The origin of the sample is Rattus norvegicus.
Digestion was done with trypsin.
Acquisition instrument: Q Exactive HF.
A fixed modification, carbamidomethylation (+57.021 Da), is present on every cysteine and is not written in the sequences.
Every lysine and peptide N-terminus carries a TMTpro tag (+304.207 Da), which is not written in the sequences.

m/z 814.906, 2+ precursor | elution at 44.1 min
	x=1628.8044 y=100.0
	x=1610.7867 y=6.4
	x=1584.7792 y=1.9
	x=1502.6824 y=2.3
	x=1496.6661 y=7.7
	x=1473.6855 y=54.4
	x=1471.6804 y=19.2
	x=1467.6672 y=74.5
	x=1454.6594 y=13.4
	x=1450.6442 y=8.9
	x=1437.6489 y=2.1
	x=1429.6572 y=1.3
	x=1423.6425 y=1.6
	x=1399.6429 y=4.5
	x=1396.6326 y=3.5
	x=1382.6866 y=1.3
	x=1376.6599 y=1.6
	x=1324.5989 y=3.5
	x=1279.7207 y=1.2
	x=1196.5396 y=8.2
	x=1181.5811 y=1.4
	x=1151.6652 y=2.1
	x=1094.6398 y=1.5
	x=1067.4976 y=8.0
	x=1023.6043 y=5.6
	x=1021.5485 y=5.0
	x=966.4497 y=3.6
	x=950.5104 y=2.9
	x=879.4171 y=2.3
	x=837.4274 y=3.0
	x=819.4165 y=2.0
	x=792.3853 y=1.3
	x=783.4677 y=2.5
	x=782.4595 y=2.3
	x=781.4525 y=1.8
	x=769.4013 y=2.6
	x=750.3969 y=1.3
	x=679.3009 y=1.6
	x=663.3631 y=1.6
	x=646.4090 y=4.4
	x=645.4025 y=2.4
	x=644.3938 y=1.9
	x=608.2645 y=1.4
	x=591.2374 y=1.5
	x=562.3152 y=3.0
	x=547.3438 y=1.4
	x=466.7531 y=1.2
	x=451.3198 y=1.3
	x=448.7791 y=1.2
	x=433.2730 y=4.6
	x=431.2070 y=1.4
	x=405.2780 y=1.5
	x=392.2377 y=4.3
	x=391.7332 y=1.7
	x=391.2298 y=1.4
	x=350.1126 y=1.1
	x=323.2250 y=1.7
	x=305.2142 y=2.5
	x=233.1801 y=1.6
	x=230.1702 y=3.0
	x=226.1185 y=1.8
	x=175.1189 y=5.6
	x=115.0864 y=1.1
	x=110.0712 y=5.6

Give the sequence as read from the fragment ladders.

The precursor's neutral mass is 1627.797 Da, given m/z 814.906 and charge 2+.

The y series goes from the C-terminus, and its starting value is water plus a proton (19.018):
y1 175.1189: +156.1011 = R
y ion 608.2645: +433.1456 = a gap, left open
y ion 679.3009: +71.0364 = A
y ion 792.3853: +113.0844 = L/I
y ion 879.4171: +87.0318 = S
y ion 966.4497: +87.0326 = S
y ion 1067.4976: +101.0479 = T
y ion 1196.5396: +129.0420 = E
End of the y ladder to MH+: 432.27 = Q with the terminal +304.21

b ladder from the N-terminus, baseline proton = 1.007:
b1 433.2730: +432.2657 = Q with the terminal +304.21
b2 562.3152: +129.0422 = E
b3 663.3631: +101.0479 = T
b4 750.3969: +87.0338 = S
b5 837.4274: +87.0305 = S
b6 950.5104: +113.0830 = L/I
b7 1021.5485: +71.0381 = A
b8 1181.5811: +160.0326 = C(+57.02)
From the last b ion to the whole peptide (MH+ - H2O): 429.21 = a gap, left open

Given the precursor mass, the b ion at 1181.5811 and the y ion at 175.1189 break bonds that are 273.11 apart: a gap (could be C(+57.02) + L/I, or S + W, in either order)

So far the sequence reads QETSSLAC{273.11}R, with masses in place of the unread parts. Read L as L or I.

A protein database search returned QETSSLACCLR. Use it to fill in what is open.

- C(+57.02)L: calculated 273.115, observed 273.11
The whole peptide comes to 1627.798 Da, against 1627.797 measured.

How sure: 99%
Fragment assignments:
- 175.1189: y1
- 305.2142: cleaved tag
- 405.2780: a1
- 431.2070: y3-NH3
- 433.2730: b1
- 562.3152: b2
- 591.2374: y4-NH3
- 608.2645: y4
- 663.3631: b3
- 679.3009: y5
- 750.3969: b4
- 792.3853: y6
- 819.4165: b5-H2O
- 837.4274: b5
- 879.4171: y7
- 950.5104: b6
- 966.4497: y8
- 1021.5485: b7
- 1067.4976: y9
- 1181.5811: b8
- 1196.5396: y10
- 1628.8044: parent